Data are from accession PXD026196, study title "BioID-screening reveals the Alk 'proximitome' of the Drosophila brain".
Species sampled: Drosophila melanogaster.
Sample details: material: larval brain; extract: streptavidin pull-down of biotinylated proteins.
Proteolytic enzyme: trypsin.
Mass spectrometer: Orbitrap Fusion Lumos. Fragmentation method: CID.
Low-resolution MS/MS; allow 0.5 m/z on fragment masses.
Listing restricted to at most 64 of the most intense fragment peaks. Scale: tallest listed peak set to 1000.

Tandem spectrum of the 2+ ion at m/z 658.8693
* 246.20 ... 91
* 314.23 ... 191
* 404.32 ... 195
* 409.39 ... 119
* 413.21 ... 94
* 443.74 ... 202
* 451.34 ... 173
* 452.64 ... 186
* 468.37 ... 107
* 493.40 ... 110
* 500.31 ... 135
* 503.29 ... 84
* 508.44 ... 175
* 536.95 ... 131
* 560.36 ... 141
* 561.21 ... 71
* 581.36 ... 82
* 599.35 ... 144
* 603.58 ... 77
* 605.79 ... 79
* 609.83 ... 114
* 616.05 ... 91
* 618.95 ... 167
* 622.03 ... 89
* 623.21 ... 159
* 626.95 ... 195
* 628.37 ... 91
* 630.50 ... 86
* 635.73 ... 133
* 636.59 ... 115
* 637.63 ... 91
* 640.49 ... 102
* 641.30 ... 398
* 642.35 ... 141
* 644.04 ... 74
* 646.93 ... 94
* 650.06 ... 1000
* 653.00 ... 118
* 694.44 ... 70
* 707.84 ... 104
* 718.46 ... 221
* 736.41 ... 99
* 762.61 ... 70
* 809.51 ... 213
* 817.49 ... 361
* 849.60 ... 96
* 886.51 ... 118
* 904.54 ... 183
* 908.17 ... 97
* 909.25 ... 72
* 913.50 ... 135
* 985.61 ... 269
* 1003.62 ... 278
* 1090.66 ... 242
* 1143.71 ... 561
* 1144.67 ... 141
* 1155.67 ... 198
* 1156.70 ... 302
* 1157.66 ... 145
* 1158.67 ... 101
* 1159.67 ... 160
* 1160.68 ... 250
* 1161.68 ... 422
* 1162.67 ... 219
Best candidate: [TMTpro]-VWQVSVSAH (99%)
Mods: a TMTpro tag on the N-terminus
Elemental formula: C54[13C]7H94N14[15N]2O16
Theoretical neutral mass: 1315.7209 Da
Cleavages seen: 7 of 8
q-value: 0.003
Precursor neutral mass: 1315.724 Da
Residues the ladder does not order: W2-Q3
Peaks accounted for:
* 246.20 ... 91 (n/a)
* 314.23 ... 191 (y3)
* 404.32 ... 195 (b1)
* 409.39 ... 119 (n/a)
* 413.21 ... 94 (y4)
* 443.74 ... 202 (n/a)
* 451.34 ... 173 (n/a)
* 452.64 ... 186 (n/a)
* 468.37 ... 107 (n/a)
* 493.40 ... 110 (n/a)
* 500.31 ... 135 (y5)
* 503.29 ... 84 (n/a)
* 508.44 ... 175 (n/a)
* 536.95 ... 131 (n/a)
* 560.36 ... 141 (n/a)
* 561.21 ... 71 (n/a)
* 581.36 ... 82 (y6-H2O)
* 599.35 ... 144 (y6)
* 603.58 ... 77 (n/a)
* 605.79 ... 79 (n/a)
* 609.83 ... 114 (n/a)
* 616.05 ... 91 (n/a)
* 618.95 ... 167 (n/a)
* 622.03 ... 89 (n/a)
* 623.21 ... 159 (n/a)
* 626.95 ... 195 (n/a)
* 628.37 ... 91 (n/a)
* 630.50 ... 86 (n/a)
* 635.73 ... 133 (n/a)
* 636.59 ... 115 (n/a)
* 637.63 ... 91 (n/a)
* 640.49 ... 102 (n/a)
* 641.30 ... 398 (n/a)
* 642.35 ... 141 (n/a)
* 644.04 ... 74 (n/a)
* 646.93 ... 94 (n/a)
* 650.06 ... 1000 (parent-H2O^2)
* 653.00 ... 118 (n/a)
* 694.44 ... 70 (n/a)
* 707.84 ... 104 (n/a)
* 718.46 ... 221 (b3)
* 736.41 ... 99 (n/a)
* 762.61 ... 70 (n/a)
* 809.51 ... 213 (n/a)
* 817.49 ... 361 (b4)
* 849.60 ... 96 (n/a)
* 886.51 ... 118 (b5-H2O)
* 904.54 ... 183 (b5)
* 908.17 ... 97 (n/a)
* 909.25 ... 72 (n/a)
* 913.50 ... 135 (y8)
* 985.61 ... 269 (b6-H2O)
* 1003.62 ... 278 (b6)
* 1090.66 ... 242 (b7)
* 1143.71 ... 561 (b8-H2O)
* 1144.67 ... 141 (n/a)
* 1155.67 ... 198 (n/a)
* 1156.70 ... 302 (n/a)
* 1157.66 ... 145 (n/a)
* 1158.67 ... 101 (n/a)
* 1159.67 ... 160 (n/a)
* 1160.68 ... 250 (n/a)
* 1161.68 ... 422 (b8)
* 1162.67 ... 219 (b8 13C)